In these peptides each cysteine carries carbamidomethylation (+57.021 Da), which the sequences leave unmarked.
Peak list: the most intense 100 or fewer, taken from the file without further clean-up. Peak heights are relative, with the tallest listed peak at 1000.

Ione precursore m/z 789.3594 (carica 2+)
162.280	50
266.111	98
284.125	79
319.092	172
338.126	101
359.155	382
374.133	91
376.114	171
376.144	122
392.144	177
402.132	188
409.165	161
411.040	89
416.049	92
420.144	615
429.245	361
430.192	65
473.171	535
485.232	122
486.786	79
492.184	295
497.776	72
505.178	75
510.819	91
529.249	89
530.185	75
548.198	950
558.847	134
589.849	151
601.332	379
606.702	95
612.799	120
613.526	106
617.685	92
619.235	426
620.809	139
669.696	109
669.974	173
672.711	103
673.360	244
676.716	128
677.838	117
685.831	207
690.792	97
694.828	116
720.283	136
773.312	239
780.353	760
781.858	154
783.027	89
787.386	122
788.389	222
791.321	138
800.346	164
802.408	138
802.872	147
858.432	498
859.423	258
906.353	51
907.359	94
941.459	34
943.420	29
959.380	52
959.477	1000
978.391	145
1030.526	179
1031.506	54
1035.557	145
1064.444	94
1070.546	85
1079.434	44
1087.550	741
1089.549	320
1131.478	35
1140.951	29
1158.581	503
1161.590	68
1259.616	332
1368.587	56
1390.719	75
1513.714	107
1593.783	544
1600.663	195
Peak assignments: 429.245 [y4] | 601.332 [y6] | 787.386 [y8] | 858.432 [y9] | 959.477 [y10] | 1030.526 [y11] | 1087.550 [y12] | 1158.581 [y13] | 1259.616 [y14] | 694.828 [y15++] | 319.092 [b2] | 420.144 [b3] | 548.198 [b5] | 619.235 [b6] | 720.283 [b7] | 791.321 [b8] | 906.353 [b9] | 941.459 [y10-H2O] | 685.831 [y15-H2O++] | 402.132 [b3-H2O] | 473.171 [b4-H2O] | 530.185 [b5-H2O] | 773.312 [b8-H2O] | 959.380 [b10-H2O] | 1131.478 [b12-H2O] | 392.144 [a3] | 780.353 [precursor-H2O++] | 359.155 [internal-ETAG]
Possible sequences:
* [+42.0106]-M[+15.9949]ETAGATADATAGPQK: 99%
Mods: acetylation on the N-terminus and oxidation on M1
Error: +0.2 ppm
Share of listed intensity explained: 57%
Backbone bonds with an ion: 11 of 15
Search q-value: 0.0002
Source protein: U2 small nuclear ribonucleoprotein auxiliary factor 35 kDa subunit-related protein 2 (Zrsr2, Q62377)
Location: 1-16

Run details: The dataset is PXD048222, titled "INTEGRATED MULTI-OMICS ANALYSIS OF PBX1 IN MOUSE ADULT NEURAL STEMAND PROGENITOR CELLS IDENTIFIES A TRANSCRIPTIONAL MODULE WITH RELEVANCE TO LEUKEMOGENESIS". The sample derives from Mus musculus. Digest: trypsin. Measured on timsTOF Pro 2. Fragment m/z values are singly charged equivalents where a charge could be assigned, and as recorded otherwise.